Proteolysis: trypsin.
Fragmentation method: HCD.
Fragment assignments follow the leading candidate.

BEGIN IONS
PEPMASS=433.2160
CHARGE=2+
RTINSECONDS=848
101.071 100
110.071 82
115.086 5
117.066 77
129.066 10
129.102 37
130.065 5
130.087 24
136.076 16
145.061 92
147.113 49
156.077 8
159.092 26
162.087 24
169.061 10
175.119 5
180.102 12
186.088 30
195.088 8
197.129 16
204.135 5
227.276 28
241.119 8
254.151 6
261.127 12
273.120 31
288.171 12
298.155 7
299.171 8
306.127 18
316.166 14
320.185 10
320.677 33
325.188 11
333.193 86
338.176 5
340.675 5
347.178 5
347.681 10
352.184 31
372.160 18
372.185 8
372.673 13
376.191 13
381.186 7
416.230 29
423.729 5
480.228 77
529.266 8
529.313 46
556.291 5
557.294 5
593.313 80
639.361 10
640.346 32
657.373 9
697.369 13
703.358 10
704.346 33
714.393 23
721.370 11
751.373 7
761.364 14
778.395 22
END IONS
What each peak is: 147.113 = y1; 333.193 = y2; 480.228 = y3; 593.313 = y4; 721.370 = y5; 778.395 = y6; 145.061 = b2; 273.120 = b3; 129.102 = y1-H2O; 130.087 = y1-NH3; 316.166 = y2-NH3; 416.230 = y3-CH4SO; 529.313 = y4-CH4SO; 657.373 = y5-CH4SO; 704.346 = y5-NH3; 714.393 = y6-CH4SO; 761.364 = y6-NH3; 381.186 = y6-NH3 2+; 117.066 = a2; 186.088 = int GQ; 261.127 = int IM(ox); 299.171 = int GQI; 101.071 = imm. Q; 159.092 = imm. W
Top hit: SGQIM(ox)WK, probability 0.99
Formula: C38H60N10O11S | Monoisotopic mass: 864.4164 Da | Precursor error: +1.2 ppm | Share of listed intensity explained: 63% | Observed mass: 864.417 Da | Stretches of unproven order: none